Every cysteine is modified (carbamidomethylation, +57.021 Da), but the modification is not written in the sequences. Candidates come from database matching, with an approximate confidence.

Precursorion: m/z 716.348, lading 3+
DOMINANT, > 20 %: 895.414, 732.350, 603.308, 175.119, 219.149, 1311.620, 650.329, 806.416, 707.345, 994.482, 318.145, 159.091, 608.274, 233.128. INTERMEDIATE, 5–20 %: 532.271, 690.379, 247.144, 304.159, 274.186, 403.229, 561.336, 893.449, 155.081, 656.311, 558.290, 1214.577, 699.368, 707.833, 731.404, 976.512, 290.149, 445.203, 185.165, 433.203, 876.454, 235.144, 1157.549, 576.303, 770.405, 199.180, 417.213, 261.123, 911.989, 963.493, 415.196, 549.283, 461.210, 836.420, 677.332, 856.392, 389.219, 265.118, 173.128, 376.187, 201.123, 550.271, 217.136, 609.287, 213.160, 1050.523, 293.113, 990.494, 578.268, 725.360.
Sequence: FVESLPYPGYVYEAVEER (99%)
PTMs: none
Chemical formula: C101H143N21O31
Share of listed intensity explained: 59%
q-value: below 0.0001
Neutral mass: 2146.022 Da
Stretches of unproven order: F1-V2, S4-L5, P6-Y7
Explained peaks: {"175.119": "y1", "304.159": "y2", "433.203": "y3", "532.271": "y4", "603.308": "y5", "732.350": "y6", "895.414": "y7", "994.482": "y8", "1157.549": "y9", "1214.577": "y10", "1311.620": "y11", "656.311": "y11++", "247.144": "b2", "376.187": "b3", "576.303": "b5", "836.420": "b7", "990.494": "b9", "415.196": "y3-H2O", "445.203": "b4-H2O", "558.290": "b5-H2O", "219.149": "a2", "155.081": "internal PG", "173.128": "internal SL-CO", "201.123": "internal SL", "233.128": "internal PY-CO", "261.123": "internal PY", "265.118": "internal YE-CO", "293.113": "internal YE", "318.145": "internal YPG", "417.213": "internal PGYV", "677.332": "internal PYPGYV"}

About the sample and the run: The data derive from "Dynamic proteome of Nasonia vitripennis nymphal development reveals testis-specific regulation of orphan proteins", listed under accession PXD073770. The sample was prepared from Nasonia vitripennis. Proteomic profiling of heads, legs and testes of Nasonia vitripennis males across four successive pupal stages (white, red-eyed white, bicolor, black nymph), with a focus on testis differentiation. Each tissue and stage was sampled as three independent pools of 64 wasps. Digestion was done with trypsin. Tandem mass spectra were obtained on Q Exactive HF.